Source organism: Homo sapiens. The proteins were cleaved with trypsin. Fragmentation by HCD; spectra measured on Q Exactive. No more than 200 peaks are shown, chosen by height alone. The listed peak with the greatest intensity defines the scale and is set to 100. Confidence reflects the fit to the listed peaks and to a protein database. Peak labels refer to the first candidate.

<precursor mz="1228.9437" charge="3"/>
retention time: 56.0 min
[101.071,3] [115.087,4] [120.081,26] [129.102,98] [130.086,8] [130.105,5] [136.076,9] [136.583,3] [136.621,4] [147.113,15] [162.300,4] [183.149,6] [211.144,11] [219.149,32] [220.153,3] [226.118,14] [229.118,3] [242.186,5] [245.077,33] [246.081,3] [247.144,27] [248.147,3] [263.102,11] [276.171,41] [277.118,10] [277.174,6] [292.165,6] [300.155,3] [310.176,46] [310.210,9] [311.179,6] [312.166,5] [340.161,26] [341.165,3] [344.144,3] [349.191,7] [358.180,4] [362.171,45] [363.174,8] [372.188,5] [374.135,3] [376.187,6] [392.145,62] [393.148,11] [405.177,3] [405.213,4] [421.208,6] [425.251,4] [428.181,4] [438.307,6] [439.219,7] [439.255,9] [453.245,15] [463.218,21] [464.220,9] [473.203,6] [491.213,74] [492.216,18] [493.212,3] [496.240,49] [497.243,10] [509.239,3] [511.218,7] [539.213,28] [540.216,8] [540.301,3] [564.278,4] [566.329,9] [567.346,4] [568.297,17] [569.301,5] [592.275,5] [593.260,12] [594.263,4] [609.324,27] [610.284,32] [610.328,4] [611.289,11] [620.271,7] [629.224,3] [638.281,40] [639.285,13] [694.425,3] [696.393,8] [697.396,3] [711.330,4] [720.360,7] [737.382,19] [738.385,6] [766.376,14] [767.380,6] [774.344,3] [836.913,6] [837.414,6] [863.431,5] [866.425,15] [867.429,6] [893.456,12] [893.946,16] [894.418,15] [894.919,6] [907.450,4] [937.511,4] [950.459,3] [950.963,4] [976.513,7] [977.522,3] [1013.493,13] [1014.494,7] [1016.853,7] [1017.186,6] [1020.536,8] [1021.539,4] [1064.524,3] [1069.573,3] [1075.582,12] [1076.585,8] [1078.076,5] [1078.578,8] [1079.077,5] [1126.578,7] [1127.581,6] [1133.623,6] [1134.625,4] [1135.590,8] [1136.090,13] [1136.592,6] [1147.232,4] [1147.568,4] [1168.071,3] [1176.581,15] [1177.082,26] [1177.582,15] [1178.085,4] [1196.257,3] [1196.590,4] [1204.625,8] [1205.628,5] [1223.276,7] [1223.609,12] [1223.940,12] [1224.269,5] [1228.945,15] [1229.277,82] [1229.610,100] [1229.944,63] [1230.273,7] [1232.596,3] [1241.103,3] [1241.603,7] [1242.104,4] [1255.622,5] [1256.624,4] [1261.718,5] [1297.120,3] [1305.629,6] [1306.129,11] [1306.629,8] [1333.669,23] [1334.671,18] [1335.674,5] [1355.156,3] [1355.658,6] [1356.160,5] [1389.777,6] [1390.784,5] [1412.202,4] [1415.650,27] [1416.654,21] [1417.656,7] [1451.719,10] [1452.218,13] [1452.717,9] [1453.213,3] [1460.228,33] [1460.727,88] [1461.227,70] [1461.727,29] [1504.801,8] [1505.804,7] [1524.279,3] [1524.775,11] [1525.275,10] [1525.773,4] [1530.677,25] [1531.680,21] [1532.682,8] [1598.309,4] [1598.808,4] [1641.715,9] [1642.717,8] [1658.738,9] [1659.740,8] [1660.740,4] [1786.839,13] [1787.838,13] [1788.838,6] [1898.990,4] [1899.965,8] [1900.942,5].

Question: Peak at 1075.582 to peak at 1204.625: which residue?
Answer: A residue mass of 129.043, that of glutamate (E), matches the observed gap of 129.043.

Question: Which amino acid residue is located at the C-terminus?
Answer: That is lysine (K).

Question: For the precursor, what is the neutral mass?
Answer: 3683.809 Da, the result of (m/z minus 1.00728) times 3.

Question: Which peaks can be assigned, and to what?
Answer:
147.113 → y1
310.176 → y2
439.219 → y3
496.240 → y4
609.324 → y5
737.382 → y6
866.425 → y7
1013.493 → y8
1126.578 → y9
1255.622 → y10
1415.650 → y11
1530.677 → y12
1658.738 → y13
1786.839 → y14
950.459 → y15 2+
1176.581 → y19 2+
1241.103 → y20 2+
1305.629 → y21 2+
1355.156 → y22 2+
1460.228 → y24 2+
1524.279 → y25 2+
247.144 → b2
362.171 → b3
491.213 → b4
638.281 → b5
766.376 → b6
863.431 → b7
976.513 → b8
1075.582 → b9
1204.625 → b10
1333.669 → b11
836.913 → b14 2+
893.456 → b15 2+
1898.990 → b16
1078.076 → b18 2+
1135.590 → b19 2+
129.102 → y1-H2O
130.086 → y1-NH3
292.165 → y2-H2O
421.208 → y3-H2O
720.360 → y6-NH3
1641.715 → y13-NH3
1168.071 → y19-NH3 2+
1232.596 → y20-NH3 2+
1297.120 → y21-NH3 2+
1451.719 → y24-NH3 2+
473.203 → b4-H2O
620.271 → b5-H2O
219.149 → a2
463.218 → a4
610.284 → a5
738.385 → a6
1223.276 → p-NH3 3+
1228.945 → p 3+
183.149 → int. PL-CO
211.144 → int. PL
226.118 → int. PQ
229.118 → int. VE
242.186 → int. IK
245.077 → int. DE
263.102 → int. FD
276.171 → int. FK
277.118 → int. EF
300.155 → int. LGE
310.210 → int. PLV
340.161 → int. PQN
372.188 → int. KQN(deam)
374.135 → int. FDE-H2O
392.145 → int. FDE
405.177 → int. FEQ
405.213 → int. EFK
438.307 → int. KPLV
439.255 → int. PLVE
453.245 → int. PQNL
539.213 → int. FDEF
566.329 → int. PQNLI
568.297 → int. PLVEE
694.425 → int. PQNLIK
101.071 → Q immonium
120.081 → F immonium
136.076 → Y immonium
130.105 → y1-H2O 13C
220.153 → a2 13C
246.081 → int. DE 13C
248.147 → b2 13C
277.174 → int. FK 13C
311.179 → y2 13C
341.165 → int. PQN 13C
363.174 → b3 13C
393.148 → int. FDE 13C
464.220 → a4 13C
492.216 → b4 13C
497.243 → y4 13C
540.216 → int. FDEF 13C
569.301 → int. PLVEE 13C
610.328 → y5 13C
611.289 → a5 13C
639.285 → b5 13C
767.380 → b6 13C
837.414 → b14 2+ 13C
867.429 → y7 13C
950.963 → y15 2+ 13C
977.522 → b8 13C
1014.494 → y8 13C
1076.585 → b9 13C
1078.578 → b18 2+ 13C
1079.077 → b18 2+ 13C2
1127.581 → y9 13C
1136.090 → b19 2+ 13C
1136.592 → b19 2+ 13C2
1177.082 → y19 2+ 13C
1177.582 → y19 2+ 13C2
1178.085 → y19 2+ 13C3
1205.628 → b10 13C
1223.609 → p-NH3 3+ 13C
1223.940 → p-NH3 3+ 13C2
1224.269 → p-NH3 3+ 13C3
1241.603 → y20 2+ 13C
1242.104 → y20 2+ 13C2
1256.624 → y10 13C
1306.129 → y21 2+ 13C
1306.629 → y21 2+ 13C2
1334.671 → b11 13C
1335.674 → b11 13C2
1355.658 → y22 2+ 13C
1356.160 → y22 2+ 13C2
1416.654 → y11 13C
1417.656 → y11 13C2
1452.218 → y24-NH3 2+ 13C
1452.717 → y24-NH3 2+ 13C2
1453.213 → y24-NH3 2+ 13C3
1460.727 → y24 2+ 13C
1461.227 → y24 2+ 13C2
1461.727 → y24 2+ 13C3
1531.680 → y12 13C
1532.682 → y12 13C2
1642.717 → y13-NH3 13C
1659.740 → y13 13C
1660.740 → y13 13C2
1787.838 → y14 13C
1788.838 → y14 13C2

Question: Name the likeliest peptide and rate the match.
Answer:
1. VFDEFKPLVEEPQNLIKQN(deam)C(cam)ELFEQLGEYK	99%

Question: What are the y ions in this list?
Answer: y1, y2, y3, y4, y5, y6, y7, y8, y9, y10, y11, y12, y13, y14, y15, y19, y20, y21, y22, y24 and y25.

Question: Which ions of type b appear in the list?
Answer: b2, b3, b4, b5, b6, b7, b8, b9, b10, b11, b14, b15, b16, b18 and b19.

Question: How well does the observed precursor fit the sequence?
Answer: Since the calculated m/z is 1228.9429, the error works out to +0.6 ppm.